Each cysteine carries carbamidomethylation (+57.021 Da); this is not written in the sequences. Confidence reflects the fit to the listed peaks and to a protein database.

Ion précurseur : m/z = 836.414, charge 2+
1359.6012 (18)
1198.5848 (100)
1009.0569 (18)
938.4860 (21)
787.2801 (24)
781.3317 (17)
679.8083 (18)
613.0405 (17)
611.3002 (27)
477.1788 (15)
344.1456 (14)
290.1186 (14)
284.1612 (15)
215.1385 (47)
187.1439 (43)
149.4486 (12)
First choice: TLVCPYLVDTGMFR
Assignment confidence: high
PTMs: only the fixed ones | Formula: C75H118N18O21S2 | Calculated monoisotopic mass: 1670.8160 Da | Bond coverage: 5 of 13 | Organism: Homo sapiens | Cleavage: one end was not made by the enzyme | Order not shown by the fragments: T1-L2, P5-Y6, L7-D9, T10-R14
Assigned peaks:
1359.6012 (18) [?]
1198.5848 (100) [y10]
1009.0569 (18) [?]
938.4860 (21) [y8]
787.2801 (24) [?]
781.3317 (17) [?]
679.8083 (18) [y11^2]
613.0405 (17) [?]
611.3002 (27) [y5]
477.1788 (15) [?]
344.1456 (14) [?]
290.1186 (14) [TGM internal]
284.1612 (15) [?]
215.1385 (47) [b2]
187.1439 (43) [a2]
149.4486 (12) [?]

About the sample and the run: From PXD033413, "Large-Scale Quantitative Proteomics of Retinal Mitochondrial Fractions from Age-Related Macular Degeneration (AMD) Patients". Organism(s): Homo sapiens. Conditions of this sample: material: retinal pigment epithelium, organelle-enriched fraction; clinical group: early AMD (Minnesota Grading System stage 2). The protein sample was treated with trypsin for digestion. Data acquired on Orbitrap Fusion Lumos.